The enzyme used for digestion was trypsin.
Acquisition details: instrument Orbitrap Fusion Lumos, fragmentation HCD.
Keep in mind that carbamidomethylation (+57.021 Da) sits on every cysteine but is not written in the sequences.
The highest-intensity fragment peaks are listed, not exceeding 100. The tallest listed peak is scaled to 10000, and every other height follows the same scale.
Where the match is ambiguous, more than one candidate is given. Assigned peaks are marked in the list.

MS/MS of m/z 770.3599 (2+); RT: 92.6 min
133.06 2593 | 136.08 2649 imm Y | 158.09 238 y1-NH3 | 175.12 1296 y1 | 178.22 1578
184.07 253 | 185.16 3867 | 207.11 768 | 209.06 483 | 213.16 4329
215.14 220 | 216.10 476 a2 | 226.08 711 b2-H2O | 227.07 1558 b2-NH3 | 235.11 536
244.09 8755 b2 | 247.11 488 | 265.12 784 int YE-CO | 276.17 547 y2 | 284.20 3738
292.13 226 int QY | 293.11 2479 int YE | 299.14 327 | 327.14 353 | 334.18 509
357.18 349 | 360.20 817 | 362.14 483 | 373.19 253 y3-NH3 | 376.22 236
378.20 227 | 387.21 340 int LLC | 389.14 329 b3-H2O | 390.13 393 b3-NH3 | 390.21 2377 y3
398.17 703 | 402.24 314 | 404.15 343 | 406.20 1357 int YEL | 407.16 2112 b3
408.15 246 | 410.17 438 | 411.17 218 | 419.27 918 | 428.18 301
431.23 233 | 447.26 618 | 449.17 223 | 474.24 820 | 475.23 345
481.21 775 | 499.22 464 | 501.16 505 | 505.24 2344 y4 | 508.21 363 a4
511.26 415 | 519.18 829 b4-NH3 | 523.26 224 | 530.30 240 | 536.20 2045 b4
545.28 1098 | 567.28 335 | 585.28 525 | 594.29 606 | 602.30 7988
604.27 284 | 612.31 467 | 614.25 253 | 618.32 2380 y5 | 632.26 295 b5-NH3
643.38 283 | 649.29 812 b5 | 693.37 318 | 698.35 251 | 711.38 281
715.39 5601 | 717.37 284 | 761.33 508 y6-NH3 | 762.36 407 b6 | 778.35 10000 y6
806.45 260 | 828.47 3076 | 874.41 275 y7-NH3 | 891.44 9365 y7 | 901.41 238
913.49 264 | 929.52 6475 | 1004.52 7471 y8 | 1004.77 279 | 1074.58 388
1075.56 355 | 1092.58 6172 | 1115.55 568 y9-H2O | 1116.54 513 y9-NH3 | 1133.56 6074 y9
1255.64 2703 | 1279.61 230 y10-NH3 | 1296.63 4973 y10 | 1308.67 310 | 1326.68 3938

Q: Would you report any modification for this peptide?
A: No, there is none to report.

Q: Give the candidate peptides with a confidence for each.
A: DQYELLCLDNTR (99%)
Another precursor seems to contribute: LVAYYTLIGANGQR/2 at m/z 769.92, with b2 213.16, b3 284.20, b4 447.26, y4 474.24, y5 545.28, y6 602.30, b6 711.38, y7 715.39, y8 828.47, y9 929.52, y10 1092.58, y11 1255.64, y12 1326.68